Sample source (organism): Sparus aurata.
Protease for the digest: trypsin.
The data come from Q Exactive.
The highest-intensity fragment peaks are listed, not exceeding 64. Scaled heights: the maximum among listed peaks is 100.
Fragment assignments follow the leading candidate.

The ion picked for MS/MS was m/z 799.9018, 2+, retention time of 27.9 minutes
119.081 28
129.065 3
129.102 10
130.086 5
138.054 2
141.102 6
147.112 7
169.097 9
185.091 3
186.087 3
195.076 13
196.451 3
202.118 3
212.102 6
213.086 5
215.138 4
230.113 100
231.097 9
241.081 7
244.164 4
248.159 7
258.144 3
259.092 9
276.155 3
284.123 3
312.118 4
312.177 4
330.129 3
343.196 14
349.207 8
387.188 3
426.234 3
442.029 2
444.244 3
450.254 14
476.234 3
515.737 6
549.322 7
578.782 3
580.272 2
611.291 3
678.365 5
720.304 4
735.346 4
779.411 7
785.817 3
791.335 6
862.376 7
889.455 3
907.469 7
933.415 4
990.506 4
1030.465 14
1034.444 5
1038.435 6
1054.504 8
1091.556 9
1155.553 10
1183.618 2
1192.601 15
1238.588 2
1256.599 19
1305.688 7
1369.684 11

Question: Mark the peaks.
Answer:
147.112	y1
248.159	y2
349.207	y3
450.254	y4
549.322	y5
678.365	y6
779.411	y7
907.469	y8
1054.504	y9
1155.553	y10
1256.599	y11
1369.684	y12
230.113	b2
343.196	b3
444.244	b4
129.102	y1-H2O
130.086	y1-NH3
889.455	y8-H2O
990.506	y9-CH4SO
1091.556	y10-CH4SO
1192.601	y11-CH4SO
1238.588	y11-H2O
1305.688	y12-CH4SO
212.102	b2-H2O
213.086	b2-NH3
426.234	b4-H2O
202.118	a2
215.138	int(IT)
231.097	int(TE)

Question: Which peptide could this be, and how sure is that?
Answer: TQITTM[Oxidation]QTEVTTTK
Est. probability: 0.99
Not ruled out: none found

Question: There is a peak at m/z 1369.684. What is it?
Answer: That's y12 at m/z 1369.684, in other words the last 12 residues (ITTMQTEVTTTK), charge 1+.

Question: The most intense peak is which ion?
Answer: That's b2 at m/z 230.113, in other words the first 2 residues (TQ), charge 1+.

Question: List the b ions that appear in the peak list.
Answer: b2, b3 and b4.

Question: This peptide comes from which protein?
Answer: POF1B helix-loop-helix domain-containing protein (pof1b, A0A671VND1), residues 233 to 246.